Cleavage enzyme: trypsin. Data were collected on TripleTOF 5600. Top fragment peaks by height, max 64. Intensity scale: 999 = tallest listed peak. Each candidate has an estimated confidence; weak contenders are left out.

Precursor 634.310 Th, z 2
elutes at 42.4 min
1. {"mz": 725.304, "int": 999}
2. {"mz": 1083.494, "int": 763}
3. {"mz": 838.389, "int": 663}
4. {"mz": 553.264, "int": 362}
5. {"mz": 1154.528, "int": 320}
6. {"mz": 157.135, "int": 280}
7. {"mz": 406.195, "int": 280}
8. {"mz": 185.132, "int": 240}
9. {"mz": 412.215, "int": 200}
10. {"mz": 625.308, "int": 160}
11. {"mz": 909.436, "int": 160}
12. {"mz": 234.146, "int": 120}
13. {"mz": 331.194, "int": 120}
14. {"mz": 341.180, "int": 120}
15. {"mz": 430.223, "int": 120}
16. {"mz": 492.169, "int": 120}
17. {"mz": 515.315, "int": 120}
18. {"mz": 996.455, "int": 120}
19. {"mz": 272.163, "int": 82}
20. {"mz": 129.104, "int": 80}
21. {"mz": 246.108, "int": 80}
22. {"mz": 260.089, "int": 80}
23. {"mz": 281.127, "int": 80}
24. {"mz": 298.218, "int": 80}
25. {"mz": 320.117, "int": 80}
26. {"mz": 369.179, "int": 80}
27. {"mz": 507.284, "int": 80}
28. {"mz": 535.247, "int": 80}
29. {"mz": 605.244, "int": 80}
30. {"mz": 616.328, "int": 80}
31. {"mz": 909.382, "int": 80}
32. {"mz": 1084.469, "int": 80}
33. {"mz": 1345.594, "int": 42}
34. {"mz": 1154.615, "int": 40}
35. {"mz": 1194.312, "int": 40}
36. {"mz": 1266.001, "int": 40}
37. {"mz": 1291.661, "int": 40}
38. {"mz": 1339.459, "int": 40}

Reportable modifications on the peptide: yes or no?
Nope.

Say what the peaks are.
y1-H2O = 129.104, a2 = 157.135, b2 = 185.132, y2 = 234.146, internal ASS = 246.108, internal GDS = 260.089, b3 = 272.163, b4-H2O = 341.180, y4 = 406.195, b5-H2O = 412.215, b5 = 430.223, y5-H2O = 535.247, y5 = 553.264, parent-H2O^2 = 625.308, y7 = 725.304, y8 = 838.389, y9 = 909.436, y10 = 996.455, y11 = 1083.494, y12 = 1154.528

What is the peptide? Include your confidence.
IASSAIGDFGDSK
Match confidence: 0.99

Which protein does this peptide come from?
Ferredoxin--NADP reductase, leaf isozyme 1, chloroplastic (LFNR1, Q9FKW6), residues 143 to 155; number of other genes with the same peptide: 4.

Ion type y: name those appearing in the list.
y2, y4, y5, y7, y8, y9, y10, y11 and y12.